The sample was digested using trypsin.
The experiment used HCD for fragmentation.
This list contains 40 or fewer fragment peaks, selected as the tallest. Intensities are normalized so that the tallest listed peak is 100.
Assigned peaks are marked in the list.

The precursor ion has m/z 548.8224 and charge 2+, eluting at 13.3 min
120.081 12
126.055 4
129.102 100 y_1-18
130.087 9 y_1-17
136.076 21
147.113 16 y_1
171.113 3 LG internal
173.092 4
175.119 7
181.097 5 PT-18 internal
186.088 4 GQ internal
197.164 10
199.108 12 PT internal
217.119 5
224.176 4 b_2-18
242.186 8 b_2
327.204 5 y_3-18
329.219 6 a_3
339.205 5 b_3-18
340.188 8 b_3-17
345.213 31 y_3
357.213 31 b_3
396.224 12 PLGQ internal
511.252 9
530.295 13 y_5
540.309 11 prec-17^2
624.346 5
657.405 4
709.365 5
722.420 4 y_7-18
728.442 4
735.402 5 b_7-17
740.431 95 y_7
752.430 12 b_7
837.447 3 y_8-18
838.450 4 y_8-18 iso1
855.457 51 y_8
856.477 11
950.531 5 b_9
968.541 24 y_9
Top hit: KIDPLGQPTK (99%)
Modified residues: none
Theoretical neutral mass: 1095.6288 Da
Cleavages seen: 6 of 9
Observed mass: 1095.630 Da
Order not fixed by the main ion series: P4-L5, G6-Q7, P8-T9